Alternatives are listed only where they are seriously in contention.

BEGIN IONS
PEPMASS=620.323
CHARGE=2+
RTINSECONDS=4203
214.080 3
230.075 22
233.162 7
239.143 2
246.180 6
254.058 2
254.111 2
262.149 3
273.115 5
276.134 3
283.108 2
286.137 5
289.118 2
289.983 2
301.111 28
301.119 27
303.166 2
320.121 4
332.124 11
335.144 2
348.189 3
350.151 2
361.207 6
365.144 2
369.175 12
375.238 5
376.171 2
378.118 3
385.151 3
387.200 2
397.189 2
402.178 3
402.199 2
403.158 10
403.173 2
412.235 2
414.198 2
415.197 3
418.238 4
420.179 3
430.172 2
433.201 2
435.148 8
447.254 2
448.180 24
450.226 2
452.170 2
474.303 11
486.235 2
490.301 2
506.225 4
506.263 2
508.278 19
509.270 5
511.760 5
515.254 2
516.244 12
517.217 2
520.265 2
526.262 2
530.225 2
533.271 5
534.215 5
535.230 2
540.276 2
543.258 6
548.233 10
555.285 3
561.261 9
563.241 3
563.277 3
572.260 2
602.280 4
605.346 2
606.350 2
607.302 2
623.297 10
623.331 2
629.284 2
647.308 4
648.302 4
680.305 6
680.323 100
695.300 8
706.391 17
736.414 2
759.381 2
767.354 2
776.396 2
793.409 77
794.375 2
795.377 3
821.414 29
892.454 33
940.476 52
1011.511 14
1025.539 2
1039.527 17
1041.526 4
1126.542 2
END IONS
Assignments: 262.149 [y2], 348.189 [b3], 375.238 [y3], 474.303 [y4], 511.760 [y9-NH3(2+)], 516.244 [b5-H2O], 520.265 [y9(2+)], 605.346 [y5], 706.391 [y6], 821.414 [y7], 892.454 [y8], 1039.527 [y9]
Rank 1: SLFADTMVLSR [near certain, 99%]
Calculated mass: 1238.6329 Da | Share of listed intensity explained: 18% | Backbone bonds with an ion: 8 of 10 | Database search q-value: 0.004 | Neutral mass: 1238.631 Da | Residues whose order the peaks leave open: S1-L2, S10-R11

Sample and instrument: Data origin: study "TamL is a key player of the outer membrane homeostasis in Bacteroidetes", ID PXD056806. The sample is from Flavobacterium johnsoniae. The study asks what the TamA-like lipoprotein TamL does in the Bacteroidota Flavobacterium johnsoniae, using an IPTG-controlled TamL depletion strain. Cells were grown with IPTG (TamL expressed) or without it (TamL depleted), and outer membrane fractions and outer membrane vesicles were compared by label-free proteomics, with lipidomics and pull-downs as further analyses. Conditions of this sample: medium: CYE medium. The proteins underwent trypsin digestion. Data acquired on timsTOF Pro.